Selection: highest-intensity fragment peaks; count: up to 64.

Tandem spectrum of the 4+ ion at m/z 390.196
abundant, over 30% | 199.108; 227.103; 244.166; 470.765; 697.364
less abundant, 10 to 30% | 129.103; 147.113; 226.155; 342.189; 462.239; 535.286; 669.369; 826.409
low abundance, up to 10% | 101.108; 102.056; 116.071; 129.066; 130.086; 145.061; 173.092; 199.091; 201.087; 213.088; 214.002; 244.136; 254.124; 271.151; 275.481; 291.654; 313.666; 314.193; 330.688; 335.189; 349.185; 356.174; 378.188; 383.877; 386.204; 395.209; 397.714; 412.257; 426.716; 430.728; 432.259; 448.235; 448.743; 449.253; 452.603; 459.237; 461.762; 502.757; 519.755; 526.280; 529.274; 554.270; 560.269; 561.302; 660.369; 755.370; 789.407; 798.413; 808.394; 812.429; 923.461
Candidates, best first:
#1 NRAPDSGAEVEREK	0.99
PTMs: none; Elemental formula: C62H104N22O25; Bonds covered: 11 of 13; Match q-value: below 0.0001; Source protein: Microtubule-associated protein 1A (Map1a, Q9QYR6); Position in protein: 606-619; Organism: Mus musculus; Order not shown by the fragments: N1-R2, R12-E13
Assigned peaks: 129.103 y1-H2O, 147.113 y1, 342.189 b3, 502.757 y9^2, 660.369 y5, 102.056 Imm-E, 271.151 b2, 130.086 y1-NH3, 386.204 y6-H2O^2, 789.407 y6, 459.237 y8^2, 561.302 y4, 430.728 y7^2, 554.270 b5, 314.193 a3, 254.124 b2-NH3, 101.108 Imm-K, 395.209 y6^2, 560.269 y10^2, 330.688 y5^2, 432.259 y3

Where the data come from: The biological source of the sample is Mus musculus. Sample conditions: strain: C57BL/10J; extract: SDS lysate, MED FASP LysC and trypsin digest. Digestion of the proteins employed trypsin. Instrument: Q Exactive HF; fragmentation: HCD.